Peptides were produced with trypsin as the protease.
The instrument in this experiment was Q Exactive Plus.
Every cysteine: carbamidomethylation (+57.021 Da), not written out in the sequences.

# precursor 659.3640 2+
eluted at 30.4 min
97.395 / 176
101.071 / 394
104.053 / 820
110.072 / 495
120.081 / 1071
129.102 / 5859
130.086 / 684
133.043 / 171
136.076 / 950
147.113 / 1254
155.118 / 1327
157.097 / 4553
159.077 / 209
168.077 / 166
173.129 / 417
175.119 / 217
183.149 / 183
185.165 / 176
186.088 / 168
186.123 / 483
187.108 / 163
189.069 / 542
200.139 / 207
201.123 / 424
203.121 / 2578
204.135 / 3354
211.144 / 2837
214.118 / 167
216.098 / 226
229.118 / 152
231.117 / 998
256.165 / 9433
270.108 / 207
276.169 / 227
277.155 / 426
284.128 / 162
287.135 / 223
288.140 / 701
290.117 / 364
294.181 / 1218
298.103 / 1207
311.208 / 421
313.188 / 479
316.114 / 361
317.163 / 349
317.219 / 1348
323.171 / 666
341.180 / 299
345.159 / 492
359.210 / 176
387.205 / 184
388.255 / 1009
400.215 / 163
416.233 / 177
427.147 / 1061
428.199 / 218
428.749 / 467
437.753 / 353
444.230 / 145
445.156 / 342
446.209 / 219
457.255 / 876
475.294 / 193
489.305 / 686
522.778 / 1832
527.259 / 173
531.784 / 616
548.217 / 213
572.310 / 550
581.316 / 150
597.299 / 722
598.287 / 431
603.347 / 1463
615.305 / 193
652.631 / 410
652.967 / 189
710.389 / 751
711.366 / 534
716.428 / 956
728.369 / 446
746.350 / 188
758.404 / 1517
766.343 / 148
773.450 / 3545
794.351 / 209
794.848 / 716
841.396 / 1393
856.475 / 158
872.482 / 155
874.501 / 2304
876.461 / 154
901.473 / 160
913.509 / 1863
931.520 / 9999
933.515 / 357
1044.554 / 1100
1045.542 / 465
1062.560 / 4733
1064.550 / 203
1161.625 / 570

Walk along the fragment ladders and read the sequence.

The precursor at m/z 659.3640 with charge 2+ has a neutral mass of 1316.713 Da.

The y-ion series, read from the C-terminus, with a start of 19.018 (water plus a proton):
y1 147.113: +128.095 = K
y2 204.135: +57.022 = G
y3 317.219: +113.084 = L/I
y4 388.255: +71.036 = A
y5 489.305: +101.050 = T
y6 603.347: +114.042 = N
y7 716.428: +113.081 = L/I
y8 773.450: +57.022 = G
y9 874.501: +101.051 = T
y10 931.520: +57.019 = G
y11 1062.560: +131.040 = M
y12 1161.625: +99.065 = V
Final y -> MH+: 156.10 = possibly R, or G + V

Reading from the N-terminal end, the b series starts at a proton (1.007):
b ion 157.097: +156.090 = possibly R, or G + V
b ion 256.165: +99.068 = V
b ion 387.205: +131.040 = M
b ion 444.230: +57.025 = G

Reading, N- to C-terminus: {156.090}VMGTGLNTALGK (unresolved stretches are given as masses). L = Leu or Ile.

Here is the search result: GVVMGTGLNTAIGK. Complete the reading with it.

GV accounts for the 156.090 gap (calc. 156.090).
Total: 1316.712 Da calculated, 1316.713 Da from the precursor.

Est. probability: 99%
Peak labels: 104.05 Imm-M | 129.10 a2 | 130.09 y1-NH3 | 147.11 y1 | 157.10 b2 | 159.08 int GT | 186.12 y2-H2O | 187.11 y2-NH3 | 189.07 int MG | 203.12 int VM-CO | 204.14 y2 | 216.10 int NT | 231.12 int VM | 256.17 b3 | 287.14 int NTA | 288.14 int VMG | 290.12 int MGT | 317.22 y3 | 359.21 a4 | 387.21 b4 | 388.26 y4 | 416.23 a5 | 428.75 y9-H2O^2+ | 437.75 y9^2+ | 444.23 b5 | 457.26 y10-H2O^2+ | 489.31 y5 | 522.78 y11-H2O^2+ | 527.26 b6-H2O | 531.78 y11^2+ | 572.31 y12-H2O^2+ | 581.32 y12^2+ | 603.35 y6 | 716.43 y7 | 773.45 y8 | 874.50 y9 | 913.51 y10-H2O | 931.52 y10 | 1044.55 y11-H2O | 1045.54 y11-NH3 | 1062.56 y11 | 1161.63 y12